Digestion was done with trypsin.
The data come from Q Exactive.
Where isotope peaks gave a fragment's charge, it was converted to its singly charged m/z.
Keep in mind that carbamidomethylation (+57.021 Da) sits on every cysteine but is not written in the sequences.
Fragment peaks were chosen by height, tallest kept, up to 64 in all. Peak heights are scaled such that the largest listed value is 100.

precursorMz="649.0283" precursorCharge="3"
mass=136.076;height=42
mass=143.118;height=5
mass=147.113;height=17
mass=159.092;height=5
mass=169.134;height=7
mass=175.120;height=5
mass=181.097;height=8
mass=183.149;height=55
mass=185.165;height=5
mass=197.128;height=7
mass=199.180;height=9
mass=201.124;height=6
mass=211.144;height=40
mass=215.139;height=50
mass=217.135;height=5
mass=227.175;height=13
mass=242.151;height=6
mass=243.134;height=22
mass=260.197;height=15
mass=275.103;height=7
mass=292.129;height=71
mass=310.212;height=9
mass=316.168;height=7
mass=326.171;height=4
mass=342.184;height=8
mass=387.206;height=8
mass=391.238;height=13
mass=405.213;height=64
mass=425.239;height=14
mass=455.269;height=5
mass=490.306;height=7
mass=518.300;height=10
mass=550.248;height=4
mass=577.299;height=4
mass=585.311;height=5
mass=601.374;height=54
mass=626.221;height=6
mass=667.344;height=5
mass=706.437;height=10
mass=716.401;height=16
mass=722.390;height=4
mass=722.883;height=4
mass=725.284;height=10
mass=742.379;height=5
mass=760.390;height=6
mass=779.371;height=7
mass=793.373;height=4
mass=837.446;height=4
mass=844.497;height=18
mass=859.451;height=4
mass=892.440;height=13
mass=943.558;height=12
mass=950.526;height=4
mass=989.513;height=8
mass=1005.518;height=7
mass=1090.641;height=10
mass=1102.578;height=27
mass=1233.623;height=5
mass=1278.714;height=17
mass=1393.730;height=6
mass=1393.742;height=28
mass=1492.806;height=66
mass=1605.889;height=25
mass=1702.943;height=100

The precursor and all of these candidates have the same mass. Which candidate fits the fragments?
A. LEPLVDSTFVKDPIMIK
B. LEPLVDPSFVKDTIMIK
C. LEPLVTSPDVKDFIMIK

Choice A (LEPLVDSTFVKDPIMIK). b and y ions with a match: 14 for A, 9 for B and 8 for C.

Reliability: very high
Interpreted peaks: 147.113 = y1 | 260.197 = y2 | 391.238 = y3 | 601.374 = y5 | 716.401 = y6 | 844.497 = y7 | 943.558 = y8 | 1090.641 = y9 | 1278.714 = y11 | 1393.742 = y12 | 1492.806 = y13 | 1605.889 = y14 | 1702.943 = y15 | 243.134 = b2 | 215.139 = a2 | 183.149 = int. PL-CO | 211.144 = int. PL | 310.212 = int. PLV | 326.171 = int. DPI | 342.184 = int. PIM | 425.239 = int. PLVD | 455.269 = int. PIMI